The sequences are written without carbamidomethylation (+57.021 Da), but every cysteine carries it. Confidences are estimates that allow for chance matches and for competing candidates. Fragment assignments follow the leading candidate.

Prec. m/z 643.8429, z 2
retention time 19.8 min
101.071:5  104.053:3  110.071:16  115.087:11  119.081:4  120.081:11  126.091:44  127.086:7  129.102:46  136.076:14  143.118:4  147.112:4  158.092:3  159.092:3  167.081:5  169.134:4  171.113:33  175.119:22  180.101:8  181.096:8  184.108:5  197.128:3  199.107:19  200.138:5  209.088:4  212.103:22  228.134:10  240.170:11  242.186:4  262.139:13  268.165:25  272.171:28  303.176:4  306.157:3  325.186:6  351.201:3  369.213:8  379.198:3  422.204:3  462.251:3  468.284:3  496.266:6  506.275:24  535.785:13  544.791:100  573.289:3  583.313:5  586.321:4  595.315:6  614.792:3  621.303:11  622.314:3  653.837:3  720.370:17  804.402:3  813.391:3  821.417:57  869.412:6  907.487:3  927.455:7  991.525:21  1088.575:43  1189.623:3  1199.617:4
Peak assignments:
imm M: 104.053
imm K(ac)-NH3: 126.091
imm K(ac): 143.118
y1-NH3: 158.092
a2: 171.113
y1: 175.119
b2-H2O: 181.096
b2: 199.107
a3: 268.165
y2: 306.157
int. TPK(+42.01)-H2O: 351.201
int. TPK(+42.01): 369.213
int. PK(+42.01)TV: 468.284
y8++: 496.266
y4: 506.275
y9-H2O++: 535.785
y9++: 544.791
y10++: 595.315
y5: 621.303
y6: 720.370
y7: 821.417
y8: 991.525
y9: 1088.575
y10: 1189.623
Interpretation: PTPK(+42.01)TVDSLMR, probability 0.99
PTMs: acetylation on K4
Formula: C55H95N15O18S
Monoisotopic mass: 1285.6700 Da
Error: +1.0 ppm
Share of listed intensity explained: 61%
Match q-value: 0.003
From protein: Small ribosomal subunit protein uS10 (rpsJ, P66337)
Location: 79-89
Taxon: Streptomyces coelicolor
Observed mass: 1285.671 Da
Cleavage: one end was not made by the enzyme
Stretches of unproven order: S8-L9

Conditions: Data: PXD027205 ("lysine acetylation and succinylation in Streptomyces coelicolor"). Material from Streptomyces coelicolor was analysed. The sample: strain: M145; material: mycelium cells; medium: TSB with 50 mM glucose; time: log phase, 2 days. Cleaved with trypsin. Spectra were acquired by HCD fragmentation; the instrument was Q Exactive HF-X.